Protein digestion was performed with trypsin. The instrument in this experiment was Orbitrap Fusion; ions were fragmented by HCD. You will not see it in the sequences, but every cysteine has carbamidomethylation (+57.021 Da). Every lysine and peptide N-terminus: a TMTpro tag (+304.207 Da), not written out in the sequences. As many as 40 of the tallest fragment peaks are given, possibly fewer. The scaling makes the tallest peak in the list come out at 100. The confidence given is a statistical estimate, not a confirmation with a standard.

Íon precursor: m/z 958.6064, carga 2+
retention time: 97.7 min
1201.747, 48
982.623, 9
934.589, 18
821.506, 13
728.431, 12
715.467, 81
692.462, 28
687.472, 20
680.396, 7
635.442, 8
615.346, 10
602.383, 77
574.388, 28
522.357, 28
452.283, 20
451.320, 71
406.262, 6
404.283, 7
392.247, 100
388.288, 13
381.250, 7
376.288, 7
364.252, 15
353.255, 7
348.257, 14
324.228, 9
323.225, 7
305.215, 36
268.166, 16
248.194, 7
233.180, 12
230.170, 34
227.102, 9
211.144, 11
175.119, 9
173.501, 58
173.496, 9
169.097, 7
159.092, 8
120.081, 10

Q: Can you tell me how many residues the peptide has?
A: It has 13 residues.

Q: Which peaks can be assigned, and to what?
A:
- 451.320: y1
- 522.357: y2
- 635.442: y3
- 692.462: y4
- 821.506: y5
- 934.589: y6
- 1201.747: y9
- 392.247: b1
- 602.383: b3
- 715.467: b4
- 982.623: b7
- 364.252: a1
- 574.388: a3
- 687.472: a4
- 169.097: int PA
- 211.144: int PL
- 268.166: int PAV
- 324.228: int PLL
- 381.250: int LPAV
- 305.215: whole tag

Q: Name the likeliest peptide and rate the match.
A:
1. SPLLPAVLEGLAK, 0.99

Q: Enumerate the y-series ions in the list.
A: y1, y2, y3, y4, y5, y6 and y9.